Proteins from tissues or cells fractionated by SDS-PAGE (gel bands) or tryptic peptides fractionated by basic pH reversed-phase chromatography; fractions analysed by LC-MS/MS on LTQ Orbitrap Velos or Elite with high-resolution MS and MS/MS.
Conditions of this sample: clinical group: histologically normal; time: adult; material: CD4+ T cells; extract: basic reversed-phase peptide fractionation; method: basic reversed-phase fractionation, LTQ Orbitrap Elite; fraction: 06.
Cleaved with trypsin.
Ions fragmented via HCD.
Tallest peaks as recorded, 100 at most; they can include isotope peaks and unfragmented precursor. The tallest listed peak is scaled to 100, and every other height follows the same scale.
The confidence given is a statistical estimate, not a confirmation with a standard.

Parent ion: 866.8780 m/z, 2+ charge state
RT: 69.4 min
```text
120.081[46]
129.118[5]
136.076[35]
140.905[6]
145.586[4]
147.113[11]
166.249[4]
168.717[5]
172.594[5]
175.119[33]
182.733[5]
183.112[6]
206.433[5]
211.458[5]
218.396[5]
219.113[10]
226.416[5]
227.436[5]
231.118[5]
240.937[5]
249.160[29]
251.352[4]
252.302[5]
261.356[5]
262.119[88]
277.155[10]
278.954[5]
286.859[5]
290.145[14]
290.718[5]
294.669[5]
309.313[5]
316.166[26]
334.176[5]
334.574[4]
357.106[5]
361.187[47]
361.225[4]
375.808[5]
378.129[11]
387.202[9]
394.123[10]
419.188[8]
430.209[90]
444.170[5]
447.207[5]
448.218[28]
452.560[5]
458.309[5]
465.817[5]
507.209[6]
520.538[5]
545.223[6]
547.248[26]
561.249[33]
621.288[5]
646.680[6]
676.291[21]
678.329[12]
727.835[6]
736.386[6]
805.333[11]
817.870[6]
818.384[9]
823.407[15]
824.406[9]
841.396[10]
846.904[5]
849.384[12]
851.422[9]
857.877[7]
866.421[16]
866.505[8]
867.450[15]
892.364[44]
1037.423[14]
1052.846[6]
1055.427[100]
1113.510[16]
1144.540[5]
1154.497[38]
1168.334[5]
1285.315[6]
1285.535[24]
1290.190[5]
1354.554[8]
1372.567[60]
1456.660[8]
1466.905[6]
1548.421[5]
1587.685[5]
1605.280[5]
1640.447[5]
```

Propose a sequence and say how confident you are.
[Carbamyl]-AFVSMVYSEEGAEDR
ID confidence: very high
Competing matches: none close

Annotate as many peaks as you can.
imm F	120.081
imm Y	136.076
y(1)	175.119
int MV	231.118
b(2)	262.119
y(2)	290.145
int FVS-18	316.166
int FVS	334.176
b(3)	361.187
y(3)	419.188
b(4)-18	430.209
b(4)	448.218
y(5)	547.248
b(5)-18	561.249
y(6)	676.291
b(6)	678.329
y(7)	805.333
b(7)	841.396
p-18^2	857.877
y(8)	892.364
y(9)-18	1037.423
y(9)	1055.427
y(10)	1154.497
y(11)	1285.535
y(12)-18	1354.554
y(12)	1372.567